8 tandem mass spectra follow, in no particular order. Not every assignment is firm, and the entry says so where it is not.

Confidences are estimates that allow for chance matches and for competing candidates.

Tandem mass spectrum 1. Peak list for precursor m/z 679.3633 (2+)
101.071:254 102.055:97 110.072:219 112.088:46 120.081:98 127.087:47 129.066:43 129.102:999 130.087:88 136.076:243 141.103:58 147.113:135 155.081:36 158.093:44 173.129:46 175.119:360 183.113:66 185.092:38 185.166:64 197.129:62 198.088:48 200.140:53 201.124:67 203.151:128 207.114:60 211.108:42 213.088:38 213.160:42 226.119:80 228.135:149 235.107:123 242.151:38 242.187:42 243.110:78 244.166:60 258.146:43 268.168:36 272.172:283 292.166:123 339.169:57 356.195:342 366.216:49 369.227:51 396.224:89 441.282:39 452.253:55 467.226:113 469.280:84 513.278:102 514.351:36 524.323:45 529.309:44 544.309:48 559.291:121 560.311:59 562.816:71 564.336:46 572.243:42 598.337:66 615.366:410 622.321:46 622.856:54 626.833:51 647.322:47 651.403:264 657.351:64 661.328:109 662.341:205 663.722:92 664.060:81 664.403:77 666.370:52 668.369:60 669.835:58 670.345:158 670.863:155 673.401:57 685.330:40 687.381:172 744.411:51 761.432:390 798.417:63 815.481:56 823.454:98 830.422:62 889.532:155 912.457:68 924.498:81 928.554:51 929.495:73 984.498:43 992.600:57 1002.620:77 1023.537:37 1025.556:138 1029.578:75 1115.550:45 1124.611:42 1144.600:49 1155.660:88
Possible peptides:
1. (+57.02)-RDNELIGQTVR (0.30)
Measured neutral mass: 1356.712 Da
Peaks accounted for: 101.071 -> immonium Q | 102.055 -> immonium E | 112.088 -> immonium R-NH3 | 158.093 -> y1-NH3+ | 175.119 -> y1+ | 560.311 -> y5+ | 572.243 -> b4+ | 673.401 -> y6+ | 685.330 -> b5+ | 798.417 -> b6+ | 1029.578 -> y9+ | 1144.600 -> y10+

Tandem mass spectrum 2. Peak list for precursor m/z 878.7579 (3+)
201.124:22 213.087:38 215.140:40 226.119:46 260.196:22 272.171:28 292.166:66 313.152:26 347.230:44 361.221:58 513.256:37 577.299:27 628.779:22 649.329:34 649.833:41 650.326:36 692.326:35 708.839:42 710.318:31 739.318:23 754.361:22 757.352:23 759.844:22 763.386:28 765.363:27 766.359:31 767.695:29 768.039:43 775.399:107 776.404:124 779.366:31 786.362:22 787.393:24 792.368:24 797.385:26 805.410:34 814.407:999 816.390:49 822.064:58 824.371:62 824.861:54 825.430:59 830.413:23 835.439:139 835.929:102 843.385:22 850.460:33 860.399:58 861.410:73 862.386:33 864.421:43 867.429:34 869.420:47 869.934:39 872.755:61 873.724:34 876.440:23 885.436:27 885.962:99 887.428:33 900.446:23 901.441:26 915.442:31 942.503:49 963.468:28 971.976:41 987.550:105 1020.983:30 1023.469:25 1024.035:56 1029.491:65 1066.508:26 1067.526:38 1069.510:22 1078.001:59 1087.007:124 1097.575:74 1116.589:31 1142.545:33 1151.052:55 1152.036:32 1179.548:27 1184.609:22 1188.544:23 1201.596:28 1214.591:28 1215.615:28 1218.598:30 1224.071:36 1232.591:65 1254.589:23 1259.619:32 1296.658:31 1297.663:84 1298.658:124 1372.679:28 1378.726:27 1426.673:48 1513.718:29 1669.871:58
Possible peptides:
1. GIYKDDIAQVDYVEPSQNTISLK with a calcium ion in place of two protons (+37.947 Da); the site is not settled (0.90)
From protein: Transcription elongation factor SPT5 (SUPT5H, O00267); Measured neutral mass: 2633.252 Da
Peaks accounted for: 260.196 -> y2+ | 313.152 -> int PSQ | 347.230 -> y3+ | 577.299 -> b5+ | 628.779 -> b11++ | 692.326 -> b6+ | 710.318 -> b12++ | 757.352 -> y13-H2O++ | 759.844 -> b13++ | 766.359 -> y13++ | 787.393 -> b7-H2O+ | 805.410 -> b7+ | 822.064 -> y21+++ | 824.371 -> b14++ | 872.755 -> precursor-H2O+++ | 876.440 -> b8+ | 915.442 -> y16++ | 963.468 -> y17-NH3++ | 971.976 -> y17++ | 987.550 -> y9+ | 1020.983 -> y18-NH3++ | 1029.491 -> y18++ | 1078.001 -> y19-H2O++ | 1087.007 -> y19++ | 1116.589 -> y10+ | 1142.545 -> y20-NH3++ | 1151.052 -> y20++ | 1224.071 -> y21-NH3++ | 1232.591 -> y21++ | 1378.726 -> y12+

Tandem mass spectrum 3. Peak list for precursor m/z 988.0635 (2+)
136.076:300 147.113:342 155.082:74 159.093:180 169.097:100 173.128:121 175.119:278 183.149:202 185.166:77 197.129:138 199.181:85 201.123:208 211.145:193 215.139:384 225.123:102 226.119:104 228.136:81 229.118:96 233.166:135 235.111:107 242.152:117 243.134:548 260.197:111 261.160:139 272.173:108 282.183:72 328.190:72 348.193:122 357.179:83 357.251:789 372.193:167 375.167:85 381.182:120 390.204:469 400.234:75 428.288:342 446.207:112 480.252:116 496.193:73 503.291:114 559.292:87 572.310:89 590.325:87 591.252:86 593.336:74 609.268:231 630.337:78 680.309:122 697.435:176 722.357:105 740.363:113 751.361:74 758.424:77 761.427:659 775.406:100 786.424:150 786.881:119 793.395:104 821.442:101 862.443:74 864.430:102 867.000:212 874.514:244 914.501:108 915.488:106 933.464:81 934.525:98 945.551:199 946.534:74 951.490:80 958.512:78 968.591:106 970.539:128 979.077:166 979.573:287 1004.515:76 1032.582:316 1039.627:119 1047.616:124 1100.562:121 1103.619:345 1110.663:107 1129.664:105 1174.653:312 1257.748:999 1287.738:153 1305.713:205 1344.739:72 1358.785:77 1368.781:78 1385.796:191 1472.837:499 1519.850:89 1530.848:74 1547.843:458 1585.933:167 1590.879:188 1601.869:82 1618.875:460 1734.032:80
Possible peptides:
1. EIFLSQPILLELEAPLK and a sodium ion in place of a proton (+21.982 Da), position not fixed by the fragments (0.90)
Measured neutral mass: 1974.112 Da
Peaks accounted for: 147.113 -> y1+ | 169.097 -> int AP | 173.128 -> int LS-CO | 183.149 -> int PI-CO | 201.123 -> int LS | 211.145 -> int PI | 215.139 -> a2+ | 225.123 -> b2-H2O+ | 226.119 -> int QP | 233.166 -> int IF-CO | 243.134 -> b2+ | 260.197 -> y2+ | 261.160 -> int IF | 282.183 -> int APL | 348.193 -> int FLS | 357.251 -> y3+ | 372.193 -> b3-H2O+ | 390.204 -> b3+ | 428.288 -> y4+ | 503.291 -> b4+ | 572.310 -> b5-H2O+ | 590.325 -> b5+ | 821.442 -> y7+ | 867.000 -> y15++ | 934.525 -> y8+ | 1047.616 -> y9+ | 1257.748 -> y11+ | 1305.713 -> b11+ | 1368.781 -> y12-NH3+ | 1385.796 -> y12+ | 1472.837 -> y13+ | 1519.850 -> a13+ | 1547.843 -> b13+ | 1585.933 -> y14+ | 1590.879 -> a14+ | 1618.875 -> b14+

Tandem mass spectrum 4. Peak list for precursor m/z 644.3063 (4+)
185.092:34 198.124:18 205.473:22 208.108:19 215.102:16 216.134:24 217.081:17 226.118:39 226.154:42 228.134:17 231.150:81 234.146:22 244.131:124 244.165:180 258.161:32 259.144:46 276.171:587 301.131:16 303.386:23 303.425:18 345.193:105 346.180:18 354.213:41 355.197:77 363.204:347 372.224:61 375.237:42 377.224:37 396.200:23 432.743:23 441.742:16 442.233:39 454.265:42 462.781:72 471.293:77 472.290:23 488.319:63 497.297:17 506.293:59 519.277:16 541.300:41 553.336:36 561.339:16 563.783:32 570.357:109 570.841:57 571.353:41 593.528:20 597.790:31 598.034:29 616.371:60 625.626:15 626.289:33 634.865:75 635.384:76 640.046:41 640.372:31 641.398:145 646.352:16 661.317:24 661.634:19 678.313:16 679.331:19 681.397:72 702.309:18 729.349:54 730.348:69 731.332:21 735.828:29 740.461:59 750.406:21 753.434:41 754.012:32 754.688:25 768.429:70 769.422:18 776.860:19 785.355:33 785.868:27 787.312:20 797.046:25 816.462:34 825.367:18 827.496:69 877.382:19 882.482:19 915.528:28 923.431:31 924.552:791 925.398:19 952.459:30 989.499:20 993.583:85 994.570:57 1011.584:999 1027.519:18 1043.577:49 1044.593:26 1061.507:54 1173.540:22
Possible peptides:
1. ADKDYHFKVDNDEN(+0.98)EHQLSLR (0.70)
2. ADKDYHFKVDN(+0.98)DENEHQLSLR (0.15)
Same sequence; the site is what is uncertain.
From protein: Nucleophosmin (NPM1, P06748); Measured neutral mass: 2573.196 Da
Peaks accounted for (first sequence): 375.237 -> y3+ | 377.224 -> y6++ | 432.743 -> y7-H2O++ | 441.742 -> y7++ | 471.293 -> y4-NH3+ | 488.319 -> y4+ | 563.783 -> y9++ | 597.790 -> y19++++ | 616.371 -> y5+ | 640.046 -> precursor-NH3++++ | 661.317 -> y16+++ | 678.313 -> y11++ | 735.828 -> y12++ | 753.434 -> y6+ | 754.012 -> y18+++ | 776.860 -> y13-NH3++ | 785.355 -> y13++ | 877.382 -> b7+ | 882.482 -> y7+

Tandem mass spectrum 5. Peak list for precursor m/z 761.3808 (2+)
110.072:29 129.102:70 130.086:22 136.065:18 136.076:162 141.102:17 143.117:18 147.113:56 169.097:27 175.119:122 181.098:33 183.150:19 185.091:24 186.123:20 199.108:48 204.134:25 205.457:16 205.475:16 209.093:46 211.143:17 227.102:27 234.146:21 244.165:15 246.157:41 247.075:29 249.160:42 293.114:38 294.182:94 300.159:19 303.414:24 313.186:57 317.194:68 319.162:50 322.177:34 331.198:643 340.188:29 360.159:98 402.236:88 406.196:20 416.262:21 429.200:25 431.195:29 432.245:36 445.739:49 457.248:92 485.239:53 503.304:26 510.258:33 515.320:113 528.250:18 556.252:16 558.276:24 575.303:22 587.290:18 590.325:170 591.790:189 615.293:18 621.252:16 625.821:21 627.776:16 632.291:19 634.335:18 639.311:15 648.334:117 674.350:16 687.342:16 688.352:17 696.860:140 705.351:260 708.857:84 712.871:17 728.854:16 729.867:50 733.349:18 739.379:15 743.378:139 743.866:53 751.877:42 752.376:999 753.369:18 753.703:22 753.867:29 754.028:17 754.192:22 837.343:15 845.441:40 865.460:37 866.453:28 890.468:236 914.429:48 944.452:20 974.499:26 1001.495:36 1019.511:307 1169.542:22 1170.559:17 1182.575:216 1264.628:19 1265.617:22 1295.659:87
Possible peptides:
1. EPLYEK(+57.02)DSSVAAR (0.75)
Measured neutral mass: 1520.747 Da
Peaks accounted for: 136.076 -> immonium Y | 175.119 -> y1+ | 183.150 -> int PL-CO | 199.108 -> a2+ | 209.093 -> b2-H2O+ | 211.143 -> int PL | 227.102 -> b2+ | 246.157 -> y2+ | 293.114 -> int YE | 317.194 -> y3+ | 322.177 -> b3-H2O+ | 340.188 -> b3+ | 406.196 -> int LYE | 416.262 -> y4+ | 445.739 -> y8++ | 485.239 -> b4-H2O+ | 510.258 -> y9++ | 590.325 -> y6+ | 591.790 -> y10++ | 632.291 -> b5+ | 648.334 -> y11++ | 687.342 -> y7-H2O+ | 688.352 -> y12-NH3++ | 696.860 -> y12++ | 705.351 -> y7+ | 752.376 -> precursor-H2O++ | 890.468 -> y8+ | 914.429 -> b7-H2O+ | 1001.495 -> y9-H2O+ | 1019.511 -> y9+ | 1182.575 -> y10+ | 1295.659 -> y11+

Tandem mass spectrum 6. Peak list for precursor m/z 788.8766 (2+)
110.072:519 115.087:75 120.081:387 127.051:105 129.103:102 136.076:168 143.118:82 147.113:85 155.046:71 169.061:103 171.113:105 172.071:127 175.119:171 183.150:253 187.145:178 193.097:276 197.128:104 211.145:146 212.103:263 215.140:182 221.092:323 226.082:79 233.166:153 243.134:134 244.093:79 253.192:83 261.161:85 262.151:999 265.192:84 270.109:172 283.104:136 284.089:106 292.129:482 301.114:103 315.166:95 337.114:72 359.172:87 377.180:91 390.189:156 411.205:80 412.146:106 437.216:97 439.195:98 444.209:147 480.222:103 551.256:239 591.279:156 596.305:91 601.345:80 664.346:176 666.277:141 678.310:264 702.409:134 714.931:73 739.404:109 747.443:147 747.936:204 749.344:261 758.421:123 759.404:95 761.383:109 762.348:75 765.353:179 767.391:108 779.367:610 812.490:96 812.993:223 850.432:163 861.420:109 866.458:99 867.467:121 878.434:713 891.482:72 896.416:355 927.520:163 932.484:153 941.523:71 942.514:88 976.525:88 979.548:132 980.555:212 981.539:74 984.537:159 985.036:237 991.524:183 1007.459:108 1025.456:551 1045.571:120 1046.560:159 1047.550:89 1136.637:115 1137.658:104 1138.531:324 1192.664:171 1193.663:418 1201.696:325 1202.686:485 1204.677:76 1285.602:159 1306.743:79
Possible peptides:
1. GYAFIEFASFED(-18.01)AK (0.80)
2. GYAFIEFASFE(-18.01)DAK (0.05)
Same sequence; the site is what is uncertain.
From protein: Nucleolin (NCL, P19338); Measured neutral mass: 1575.739 Da
Peaks accounted for (first sequence): 120.081 -> immonium F | 129.103 -> y1-H2O+ | 136.076 -> immonium Y | 147.113 -> y1+ | 193.097 -> a2+ | 221.092 -> b2+ | 292.129 -> b3+ | 315.166 -> y3+ | 411.205 -> a4+ | 439.195 -> b4+ | 444.209 -> y4+ | 591.279 -> y5+ | 678.310 -> y6+ | 749.344 -> y7+ | 896.416 -> y8+ | 1025.456 -> y9+ | 1138.531 -> y10+ | 1285.602 -> y11+

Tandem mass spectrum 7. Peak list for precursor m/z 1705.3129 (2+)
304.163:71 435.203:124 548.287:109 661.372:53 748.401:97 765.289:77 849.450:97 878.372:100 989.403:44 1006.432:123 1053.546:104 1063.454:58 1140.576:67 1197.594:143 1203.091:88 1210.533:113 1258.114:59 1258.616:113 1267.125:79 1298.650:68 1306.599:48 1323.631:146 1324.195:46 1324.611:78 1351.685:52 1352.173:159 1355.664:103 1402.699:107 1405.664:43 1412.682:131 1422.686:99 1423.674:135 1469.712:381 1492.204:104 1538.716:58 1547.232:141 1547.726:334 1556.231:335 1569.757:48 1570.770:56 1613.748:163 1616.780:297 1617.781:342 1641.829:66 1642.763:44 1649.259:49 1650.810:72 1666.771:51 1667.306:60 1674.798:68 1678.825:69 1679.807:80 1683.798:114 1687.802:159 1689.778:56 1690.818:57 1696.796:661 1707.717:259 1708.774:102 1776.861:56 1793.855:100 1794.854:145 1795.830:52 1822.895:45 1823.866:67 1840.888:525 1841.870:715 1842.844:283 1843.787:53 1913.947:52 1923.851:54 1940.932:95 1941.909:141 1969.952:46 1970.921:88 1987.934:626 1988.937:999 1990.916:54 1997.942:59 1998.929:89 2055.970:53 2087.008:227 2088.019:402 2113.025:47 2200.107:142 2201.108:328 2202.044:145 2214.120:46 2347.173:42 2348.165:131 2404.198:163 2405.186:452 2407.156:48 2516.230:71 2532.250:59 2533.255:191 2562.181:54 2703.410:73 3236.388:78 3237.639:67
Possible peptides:
1. LSDQC(+57.02)TGLQ(+0.98)GFLVFHSFGGGTGSGFTSLLMER as its M+2 isotope (0.90)
Calculated mass: 3406.5962 Da; From protein: Tubulin alpha-4A chain (TUBA4A, P68366); Measured neutral mass: 3408.611 Da (M+2 peak); Residues the ladder does not order: L1-C5, G7-L8, H15-S16, G24-F25, E31-R32
Peaks accounted for: 304.163 -> y2+ | 435.203 -> y3+ | 548.287 -> y4+ | 661.372 -> y5+ | 748.401 -> y6+ | 849.450 -> y7+ | 1053.546 -> y9+ | 1140.576 -> y10+ | 1197.594 -> y11+ | 1258.114 -> y24-H2O++ | 1258.616 -> y24-NH3++ | 1267.125 -> y24++ | 1298.650 -> y12+ | 1352.173 -> y26++ | 1355.664 -> y13+ | 1402.699 -> y27++ | 1412.682 -> y14+ | 1469.712 -> y15+ | 1616.780 -> y16+ | 1617.781 -> y16+ isotope | 1687.802 -> b15-NH3+ | 1823.866 -> y18-NH3+ | 1840.888 -> y18+ | 1969.952 -> y19-H2O+ | 1970.921 -> y19-NH3+ | 1987.934 -> y19+ | 1988.937 -> y19+ isotope | 2087.008 -> y20+ | 2088.019 -> y20+ isotope | 2200.107 -> y21+ | 2201.108 -> y21+ isotope | 2347.173 -> y22+ | 2348.165 -> y22+ isotope | 2404.198 -> y23+ | 2405.186 -> y23+ isotope | 2516.230 -> y24-NH3+ | 2533.255 -> y24+

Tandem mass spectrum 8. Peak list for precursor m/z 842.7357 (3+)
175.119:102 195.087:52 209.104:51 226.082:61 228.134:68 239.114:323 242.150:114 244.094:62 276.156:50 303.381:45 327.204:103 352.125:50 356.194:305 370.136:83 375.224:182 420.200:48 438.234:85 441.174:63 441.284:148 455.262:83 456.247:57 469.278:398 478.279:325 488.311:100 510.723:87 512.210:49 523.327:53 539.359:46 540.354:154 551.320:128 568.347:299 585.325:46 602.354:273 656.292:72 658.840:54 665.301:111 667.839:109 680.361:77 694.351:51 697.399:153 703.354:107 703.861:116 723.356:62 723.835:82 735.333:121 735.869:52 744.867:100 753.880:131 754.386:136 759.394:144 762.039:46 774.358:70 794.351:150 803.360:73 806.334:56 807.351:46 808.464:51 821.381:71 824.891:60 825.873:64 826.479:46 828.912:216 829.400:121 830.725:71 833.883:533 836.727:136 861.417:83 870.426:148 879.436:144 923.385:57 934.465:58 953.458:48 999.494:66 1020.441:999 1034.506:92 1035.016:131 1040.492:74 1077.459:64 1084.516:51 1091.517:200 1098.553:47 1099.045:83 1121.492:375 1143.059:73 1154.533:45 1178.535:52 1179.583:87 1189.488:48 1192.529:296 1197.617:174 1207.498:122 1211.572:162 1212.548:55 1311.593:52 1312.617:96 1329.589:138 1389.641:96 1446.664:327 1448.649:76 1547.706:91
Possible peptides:
1. ENSGAAEKPVTIHATPEGTSEAC(+71.04)R (0.70)
Measured neutral mass: 2525.185 Da
Peaks accounted for: 175.119 -> y1+ | 226.082 -> b2-H2O+ | 244.094 -> b2+ | 370.136 -> b4-H2O+ | 420.200 -> y3+ | 441.174 -> b5-H2O+ | 510.723 -> y9++ | 512.210 -> b6-H2O+ | 656.292 -> y12-H2O++ | 658.840 -> b13-H2O++ | 665.301 -> y12++ | 667.839 -> b13++ | 694.351 -> b14-H2O++ | 703.354 -> b14++ | 703.861 -> b14++ isotope | 744.867 -> b15-H2O++ | 753.880 -> b15++ | 754.386 -> b15++ isotope | 794.351 -> y7+ | 836.727 -> precursor-H2O+++ | 861.417 -> y16-H2O++ | 870.426 -> y16++ | 923.385 -> y8+ | 934.465 -> y17++ | 1020.441 -> y9+ | 1034.506 -> y19++ | 1035.016 -> y19++ isotope | 1084.516 -> b11+ | 1098.553 -> y21++ | 1099.045 -> y21++ isotope | 1121.492 -> y10+ | 1179.583 -> b12-H2O+ | 1192.529 -> y11+ | 1197.617 -> b12+ | 1311.593 -> y12-H2O+ | 1329.589 -> y12+

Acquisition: Organism of origin: Homo sapiens. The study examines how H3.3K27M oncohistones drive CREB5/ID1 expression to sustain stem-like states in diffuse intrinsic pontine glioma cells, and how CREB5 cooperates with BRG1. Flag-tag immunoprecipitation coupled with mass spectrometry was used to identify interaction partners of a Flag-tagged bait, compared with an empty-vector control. Sample details: material: anti-Flag immunoprecipitate from whole-cell lysate; extract: Flag affinity pull-down, SDS-PAGE gel bands. Proteolytic enzyme: trypsin. Fragmentation was carried out by HCD, with Q Exactive HF as the instrument.